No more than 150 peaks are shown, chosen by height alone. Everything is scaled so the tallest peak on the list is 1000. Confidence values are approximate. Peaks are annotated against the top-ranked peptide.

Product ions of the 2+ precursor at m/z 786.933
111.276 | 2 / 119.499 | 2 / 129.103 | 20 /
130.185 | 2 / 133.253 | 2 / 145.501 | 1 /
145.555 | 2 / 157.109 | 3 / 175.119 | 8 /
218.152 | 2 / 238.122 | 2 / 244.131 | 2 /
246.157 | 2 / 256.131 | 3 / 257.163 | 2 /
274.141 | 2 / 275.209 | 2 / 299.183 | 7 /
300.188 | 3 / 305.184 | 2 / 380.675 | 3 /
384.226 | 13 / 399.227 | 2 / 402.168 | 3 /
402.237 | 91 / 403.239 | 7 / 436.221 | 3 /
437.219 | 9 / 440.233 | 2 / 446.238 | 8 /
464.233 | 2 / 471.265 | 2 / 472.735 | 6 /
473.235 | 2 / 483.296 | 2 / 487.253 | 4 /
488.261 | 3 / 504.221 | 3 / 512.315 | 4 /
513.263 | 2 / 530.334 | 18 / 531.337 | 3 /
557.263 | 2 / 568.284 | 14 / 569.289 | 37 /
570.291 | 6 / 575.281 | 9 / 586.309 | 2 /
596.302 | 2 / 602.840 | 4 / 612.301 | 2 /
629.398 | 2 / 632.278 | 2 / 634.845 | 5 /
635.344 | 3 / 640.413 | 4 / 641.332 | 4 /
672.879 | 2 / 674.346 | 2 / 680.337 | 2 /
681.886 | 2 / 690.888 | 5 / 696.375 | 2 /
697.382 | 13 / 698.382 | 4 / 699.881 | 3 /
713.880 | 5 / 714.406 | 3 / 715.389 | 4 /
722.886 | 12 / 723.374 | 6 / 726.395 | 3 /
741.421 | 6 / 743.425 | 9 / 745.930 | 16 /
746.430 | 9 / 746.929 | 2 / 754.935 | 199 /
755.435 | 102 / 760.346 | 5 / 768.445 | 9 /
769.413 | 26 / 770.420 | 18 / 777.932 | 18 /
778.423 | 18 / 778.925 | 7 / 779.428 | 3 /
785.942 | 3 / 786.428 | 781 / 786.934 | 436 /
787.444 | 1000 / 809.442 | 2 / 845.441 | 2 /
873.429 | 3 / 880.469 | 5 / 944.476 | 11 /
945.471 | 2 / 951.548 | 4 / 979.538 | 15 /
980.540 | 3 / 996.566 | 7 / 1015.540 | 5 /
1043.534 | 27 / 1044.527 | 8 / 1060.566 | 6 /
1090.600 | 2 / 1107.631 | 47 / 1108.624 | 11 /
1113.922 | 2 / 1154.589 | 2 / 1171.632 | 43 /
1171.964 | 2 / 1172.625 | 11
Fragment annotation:
parent++ 786.934
parent-CH4SO++ 754.935
parent-CH4SO++ isotope 755.435
y4+ 402.237
b11-CH4SO+ 1107.631
b11+ 1171.632
b10+ 1043.534
y1-H2O+ 129.103
y5+ 530.334
parent-H2O++ 777.932
parent-NH3++ 778.423
b10-CH4SO+ 979.538
b6-CH4SO+ 568.284
y4-H2O+ 384.226
b9+ 944.476
b8++ 437.219
parent-NH3++ isotope 778.925
y4+ isotope 403.239
b9++ 472.735
b12++ 634.845
a10+ 1015.540
b14++ 713.880
b7+ 760.346
b9-CH4SO+ 880.469
y5-H2O+ 512.315
b7++ 380.675
b4+ 504.221
int(PSA) 256.131
b8+ 873.429
parent-NH3++ 2nd isotope 779.428
b10-CH4SO+ isotope 980.540
y14-H2O++ 699.881
y5+ isotope 531.337
b12++ isotope 635.344
y2+ 218.152
b9+ isotope 945.471
int(PSA-H2O) 238.122
b10-H2O++ 513.263
b11-NH3+ 1154.589
y6+ 629.398
b9++ isotope 473.235
y3+ 305.184
b6+ 632.278
Peptide matches: {"RM(ox)AEGAQLAVKPSAK": "confident, 99%"}
Theoretical neutral mass: 1571.8454 Da
Explained intensity: 35%
Backbone bonds with an ion: 10 of 14
Order taken from the database: R1-E4, G5-A6

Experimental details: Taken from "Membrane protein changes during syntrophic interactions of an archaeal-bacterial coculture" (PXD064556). The study covers Nitratidesulfovibrio vulgaris str. Hildenborough and Methanococcus maripaludis S2. Experimental condition: material: whole cells; medium: CCMA medium, anaerobic, 37 °C; time: stationary phase. Enzyme: trypsin. Fragmentation by HCD; spectra measured on Orbitrap Exploris 480.